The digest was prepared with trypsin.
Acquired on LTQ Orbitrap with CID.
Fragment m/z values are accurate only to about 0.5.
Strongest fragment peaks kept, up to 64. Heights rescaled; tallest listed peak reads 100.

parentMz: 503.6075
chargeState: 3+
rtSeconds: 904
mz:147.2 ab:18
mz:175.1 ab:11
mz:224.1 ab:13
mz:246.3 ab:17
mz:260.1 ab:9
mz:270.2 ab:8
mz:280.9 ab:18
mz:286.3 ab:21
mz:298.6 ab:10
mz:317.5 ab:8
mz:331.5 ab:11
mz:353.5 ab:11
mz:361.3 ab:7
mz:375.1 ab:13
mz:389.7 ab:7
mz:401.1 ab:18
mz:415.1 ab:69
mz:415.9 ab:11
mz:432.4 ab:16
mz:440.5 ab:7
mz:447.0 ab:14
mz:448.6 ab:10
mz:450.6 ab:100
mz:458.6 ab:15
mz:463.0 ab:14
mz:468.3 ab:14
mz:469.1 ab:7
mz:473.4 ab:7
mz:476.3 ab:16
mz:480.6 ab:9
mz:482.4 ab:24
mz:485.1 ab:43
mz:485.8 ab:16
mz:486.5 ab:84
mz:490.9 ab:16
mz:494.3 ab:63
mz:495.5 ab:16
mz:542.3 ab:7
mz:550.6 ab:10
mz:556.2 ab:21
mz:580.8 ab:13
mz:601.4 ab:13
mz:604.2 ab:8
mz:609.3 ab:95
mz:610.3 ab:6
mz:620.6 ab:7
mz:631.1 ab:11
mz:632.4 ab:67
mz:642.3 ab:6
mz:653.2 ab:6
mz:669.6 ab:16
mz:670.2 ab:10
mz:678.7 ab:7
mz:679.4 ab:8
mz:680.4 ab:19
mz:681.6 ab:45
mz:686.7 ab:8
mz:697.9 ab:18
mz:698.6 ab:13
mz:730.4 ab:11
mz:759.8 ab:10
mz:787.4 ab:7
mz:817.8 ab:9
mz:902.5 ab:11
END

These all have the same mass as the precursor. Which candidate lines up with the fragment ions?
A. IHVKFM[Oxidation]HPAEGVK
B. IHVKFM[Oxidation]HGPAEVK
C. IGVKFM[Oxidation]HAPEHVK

Result: C, IGVKFM[Oxidation]HAPEHVK. Totals of matched b and y ions: 7 for A, 7 for B and 15 for C.

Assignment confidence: firm, 99%
Peak labels: 147.2 = y1, 246.3 = y2, 270.2 = b3, 415.1 = b7^2, 450.6 = b8^2, 494.3 = y4-18, 495.5 = y4-18 M+1, 556.2 = y9^2, 609.3 = y5, 610.3 = y5 M+1, 620.6 = y10^2, 632.4 = b11^2, 670.2 = y11^2, 680.4 = y6, 681.6 = b12^2, 698.6 = y12^2